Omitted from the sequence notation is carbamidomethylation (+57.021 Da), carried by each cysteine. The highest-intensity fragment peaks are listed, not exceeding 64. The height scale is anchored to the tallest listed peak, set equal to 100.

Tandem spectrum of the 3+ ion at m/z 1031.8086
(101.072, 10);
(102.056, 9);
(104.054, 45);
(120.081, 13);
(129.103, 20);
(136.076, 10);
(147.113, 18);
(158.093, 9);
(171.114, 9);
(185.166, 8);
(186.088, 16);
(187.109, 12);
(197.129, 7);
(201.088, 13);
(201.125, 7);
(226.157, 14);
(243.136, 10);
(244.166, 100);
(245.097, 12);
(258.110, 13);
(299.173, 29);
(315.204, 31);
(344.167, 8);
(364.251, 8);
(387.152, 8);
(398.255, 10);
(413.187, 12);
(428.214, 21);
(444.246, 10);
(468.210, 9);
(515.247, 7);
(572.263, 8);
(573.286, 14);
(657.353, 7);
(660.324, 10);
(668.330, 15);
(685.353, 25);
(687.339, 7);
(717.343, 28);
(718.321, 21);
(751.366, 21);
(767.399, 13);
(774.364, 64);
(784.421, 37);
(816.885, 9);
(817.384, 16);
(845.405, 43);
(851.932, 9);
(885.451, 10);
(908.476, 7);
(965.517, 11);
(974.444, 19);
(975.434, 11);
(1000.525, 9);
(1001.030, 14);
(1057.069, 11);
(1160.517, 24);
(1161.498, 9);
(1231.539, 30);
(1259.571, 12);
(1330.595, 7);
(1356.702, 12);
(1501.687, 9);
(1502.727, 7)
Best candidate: NALESGLVTMQDIEMMVAEGEAGGSEEAPK
Estimated probability: 99%
Calculated monoisotopic mass: 3092.3988 Da
Explained intensity: 70%
Bond coverage: 20 of 29
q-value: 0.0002
Residues the ladder does not order: N1-A2, T9-Q11, D12-V17, E19-G20
Assigned peaks: 244.166 (y2) | 774.364 (y8) | 104.054 (Imm-M) | 845.405 (y9) | 784.421 (b8) | 315.204 (y3) | 1231.539 (y13) | 299.173 (b3) | 717.343 (y7) | 685.353 (b7) | 1160.517 (y12) | 428.214 (b4) | 129.103 (y1-H2O) | 974.444 (y10) | 147.113 (y1) | 186.088 (b2) | 668.330 (b7-NH3) | 226.157 (y2-H2O) | 573.286 (y5) | 201.088 (internal AE) | 767.399 (b8-NH3) | 258.110 (internal AEG) | 975.434 (y19^2) | 243.136 (internal LE) | 660.324 (y6) | 444.246 (y4) | 101.072 (Imm-Q) | 102.056 (Imm-E) | 171.114 (internal GL) | 158.093 (a2) | 572.263 (b6) | 387.152 (internal AEGE) | 515.247 (b5) | 201.125 (internal VT)

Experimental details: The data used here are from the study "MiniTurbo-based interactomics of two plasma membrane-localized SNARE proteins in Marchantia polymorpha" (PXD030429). The sample originates from Marchantia polymorpha. Enzyme: trypsin. The spectra come from Q Exactive, and fragmentation was by HCD.